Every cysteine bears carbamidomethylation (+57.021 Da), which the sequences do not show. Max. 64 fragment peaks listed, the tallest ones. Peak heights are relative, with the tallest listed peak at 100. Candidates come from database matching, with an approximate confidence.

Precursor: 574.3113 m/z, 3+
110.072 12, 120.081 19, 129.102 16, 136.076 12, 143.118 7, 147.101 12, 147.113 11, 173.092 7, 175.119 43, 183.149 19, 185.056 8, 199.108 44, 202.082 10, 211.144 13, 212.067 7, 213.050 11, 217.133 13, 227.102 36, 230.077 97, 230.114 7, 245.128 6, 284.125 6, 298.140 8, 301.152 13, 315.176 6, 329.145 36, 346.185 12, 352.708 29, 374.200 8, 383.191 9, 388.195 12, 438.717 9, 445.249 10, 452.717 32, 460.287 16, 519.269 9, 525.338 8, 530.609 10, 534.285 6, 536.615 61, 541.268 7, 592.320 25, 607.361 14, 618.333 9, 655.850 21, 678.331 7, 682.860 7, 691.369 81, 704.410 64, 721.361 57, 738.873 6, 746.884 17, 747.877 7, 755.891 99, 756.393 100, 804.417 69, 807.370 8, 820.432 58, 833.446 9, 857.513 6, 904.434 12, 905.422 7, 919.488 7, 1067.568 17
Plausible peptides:
1. LPEASRPHEPFALTR (prob. 99%)
Modified residues: none | Monoisotopic mass: 1719.9057 Da | Explained intensity: 51% | Bonds covered: 10 of 14 | Protein: Cilia- and flagella-associated protein 61 (CFAP61, A8IF44) | Residues whose order the peaks leave open: S5-R6, P7-H8, A12-T14
Interpreted peaks:
110.072  H immonium
120.081  F immonium
175.119  y1
183.149  a2
211.144  b2
298.140  internal-PEA
315.176  internal-ASR
352.708  y6 2+
460.287  y4
534.285  y9 2+
536.615  y14 3+
607.361  y5
655.850  y11 2+
682.860  y12-NH3 2+
691.369  y12 2+
704.410  y6
746.884  y13-H2O 2+
755.891  y13 2+
756.393  y13 2+ 13C
804.417  y14 2+
833.446  y7
1067.568  y9
Probable second peptide in the scan: DNVVEFVGNR (2+, m/z 574.79): b2 230.077, b3 329.145, y3 346.185, y4 445.249, y5 592.320, y6 721.361, y7 820.432

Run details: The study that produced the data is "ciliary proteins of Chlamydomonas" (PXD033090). Sample source (organism): Chlamydomonas reinhardtii. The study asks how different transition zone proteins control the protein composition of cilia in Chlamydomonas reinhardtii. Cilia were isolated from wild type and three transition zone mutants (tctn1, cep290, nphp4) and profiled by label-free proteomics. Recorded for this sample: strain: 21gr (CC-1690, mt+); genotype: wild type; material: cilia. Digestion: trypsin. Measured on Q Exactive HF (HCD).